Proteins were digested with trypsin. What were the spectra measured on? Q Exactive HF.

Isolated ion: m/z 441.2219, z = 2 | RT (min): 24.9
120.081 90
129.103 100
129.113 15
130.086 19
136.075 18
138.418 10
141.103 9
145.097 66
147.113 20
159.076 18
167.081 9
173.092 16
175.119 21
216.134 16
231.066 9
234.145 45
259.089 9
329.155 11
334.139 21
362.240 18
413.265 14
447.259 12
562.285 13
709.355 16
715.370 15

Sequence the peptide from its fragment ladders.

Neutral precursor mass: 880.429 Da, from m/z 441.2219 at charge 2+.

For the y series, read from the C-terminus and start from water plus a proton (19.018):
y1 147.113: +128.095 = K
y2 234.145: +87.032 = S
y(n) 447.259: +213.114 = possibly G + R, or N + V
y(n) 562.285: +115.026 = D
y(n) 709.355: +147.070 = F
Interval from the last y ion to the full peptide (MH+): 172.08 = possibly A + T

What the steps support is {172.08}FD{213.114}SK; they leave the rest open.

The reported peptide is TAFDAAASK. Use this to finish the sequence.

TA weighs 172.085, for the gap of 172.08.
AAA weighs 213.111, for the gap of 213.114.
Calculated mass 880.429 Da; observed 880.429 Da.

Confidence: secure
Ions assigned: 120.081 = imm F, 129.103 = y1-H2O, 130.086 = y1-NH3, 145.097 = a2, 147.113 = y1, 159.076 = internal AS, 173.092 = b2, 216.134 = y2-H2O, 234.145 = y2, 334.139 = internal AFD, 447.259 = y5, 562.285 = y6, 709.355 = y7